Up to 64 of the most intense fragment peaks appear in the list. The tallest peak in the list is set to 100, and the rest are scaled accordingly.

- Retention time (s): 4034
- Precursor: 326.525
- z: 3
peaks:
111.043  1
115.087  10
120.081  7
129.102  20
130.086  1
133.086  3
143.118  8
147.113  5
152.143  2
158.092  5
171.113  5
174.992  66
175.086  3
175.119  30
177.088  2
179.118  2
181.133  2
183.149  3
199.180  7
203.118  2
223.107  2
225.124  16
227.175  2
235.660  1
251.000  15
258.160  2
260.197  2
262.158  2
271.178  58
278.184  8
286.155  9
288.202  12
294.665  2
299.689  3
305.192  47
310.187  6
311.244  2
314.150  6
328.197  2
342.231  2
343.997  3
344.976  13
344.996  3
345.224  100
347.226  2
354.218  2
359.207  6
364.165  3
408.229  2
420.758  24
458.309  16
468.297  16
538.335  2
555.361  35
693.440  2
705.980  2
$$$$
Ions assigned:
ion	m/z
y1+	175.119
y2+	288.202
y3+	345.224
y4+	458.309
y5+	555.361
y5++	278.184
y6++	342.231
y1-NH3+	158.092
y2-NH3+	271.178
y3-NH3+	328.197
y5-NH3+	538.335
b3-CH4SO+	359.207
p-CH4SO+++	305.192
int IG-CO	143.118
int IG	171.113
immonium F	120.081
Potential peptides:
1) M[+15.9949]FKPIGLR [0.99]
Modifications: oxidation on M1; Elemental formula: C45H76N12O10S; Share of listed intensity explained: 56%; Bonds covered: 6 of 7; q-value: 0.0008; Source protein: Co-chaperonin GroES (groS, B9L697); Neutral mass: 976.553 Da

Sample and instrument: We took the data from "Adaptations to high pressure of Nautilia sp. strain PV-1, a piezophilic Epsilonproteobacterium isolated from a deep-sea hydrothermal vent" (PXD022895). organism=Nautilia sp. PV-1. Sample details: strain: PV-1; material: cells; genome: NZ_CP026530. The protease here was trypsin. The mass spectrometer used for acquisition was Q Exactive HF.